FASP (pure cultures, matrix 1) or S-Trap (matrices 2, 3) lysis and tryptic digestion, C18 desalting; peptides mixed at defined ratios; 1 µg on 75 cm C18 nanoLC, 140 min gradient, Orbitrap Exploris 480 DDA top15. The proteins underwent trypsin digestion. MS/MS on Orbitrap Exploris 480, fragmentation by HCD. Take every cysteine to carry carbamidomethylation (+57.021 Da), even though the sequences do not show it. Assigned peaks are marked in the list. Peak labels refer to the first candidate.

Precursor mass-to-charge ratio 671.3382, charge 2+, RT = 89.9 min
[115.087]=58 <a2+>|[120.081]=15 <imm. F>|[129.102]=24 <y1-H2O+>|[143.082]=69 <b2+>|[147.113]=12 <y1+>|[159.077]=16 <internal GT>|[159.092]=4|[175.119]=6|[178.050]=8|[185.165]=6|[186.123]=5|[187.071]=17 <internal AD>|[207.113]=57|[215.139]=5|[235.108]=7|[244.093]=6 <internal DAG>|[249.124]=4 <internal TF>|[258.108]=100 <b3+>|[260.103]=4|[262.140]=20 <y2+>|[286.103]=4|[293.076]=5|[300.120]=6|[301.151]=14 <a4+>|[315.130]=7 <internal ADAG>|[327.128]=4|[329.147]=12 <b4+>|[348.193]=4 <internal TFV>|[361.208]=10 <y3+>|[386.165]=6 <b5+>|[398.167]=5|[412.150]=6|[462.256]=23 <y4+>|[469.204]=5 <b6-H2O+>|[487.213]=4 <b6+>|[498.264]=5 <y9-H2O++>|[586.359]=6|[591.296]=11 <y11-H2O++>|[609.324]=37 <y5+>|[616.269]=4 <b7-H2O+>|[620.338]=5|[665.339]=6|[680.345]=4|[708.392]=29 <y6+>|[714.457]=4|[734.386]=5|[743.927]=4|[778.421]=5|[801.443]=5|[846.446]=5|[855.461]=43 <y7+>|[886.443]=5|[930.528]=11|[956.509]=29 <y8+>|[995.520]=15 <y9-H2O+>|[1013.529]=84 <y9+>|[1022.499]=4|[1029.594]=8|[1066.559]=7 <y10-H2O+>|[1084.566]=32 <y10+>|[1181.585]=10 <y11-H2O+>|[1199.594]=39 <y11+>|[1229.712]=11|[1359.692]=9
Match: AADAGTFVFTVDK
Est. probability: 99%
Mods: none
Elemental formula: C61H92N14O20
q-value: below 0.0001